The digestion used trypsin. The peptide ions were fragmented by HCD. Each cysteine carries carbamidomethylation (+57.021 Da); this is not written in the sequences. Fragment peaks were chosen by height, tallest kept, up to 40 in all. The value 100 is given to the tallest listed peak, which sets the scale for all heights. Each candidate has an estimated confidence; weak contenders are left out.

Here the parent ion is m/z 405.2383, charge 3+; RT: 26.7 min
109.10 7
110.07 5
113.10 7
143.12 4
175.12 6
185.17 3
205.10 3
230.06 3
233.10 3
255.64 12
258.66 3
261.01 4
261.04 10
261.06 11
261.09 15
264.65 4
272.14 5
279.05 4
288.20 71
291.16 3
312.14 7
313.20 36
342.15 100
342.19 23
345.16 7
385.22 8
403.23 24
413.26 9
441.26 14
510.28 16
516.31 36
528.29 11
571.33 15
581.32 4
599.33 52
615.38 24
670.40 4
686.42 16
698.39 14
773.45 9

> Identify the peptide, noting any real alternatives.
RGQVSAVLDIR (secure)

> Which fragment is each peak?
y2 (288.20) | b6 (599.33) | y4 (516.31) | y3 (403.23) | y5 (615.38) | b3 (342.19) | b5-H2O (510.28) | y6 (686.42) | a6 (571.33) | b4 (441.26) | b7 (698.39) | b5-H2O²⁺ (255.64) | b5 (528.29) | a4 (413.26) | y7 (773.45) | y3-H2O (385.22) | y1 (175.12) | a7 (670.40) | b5²⁺ (264.65) | b6-H2O (581.32) | y4²⁺ (258.66) | b6-H2O²⁺ (291.16)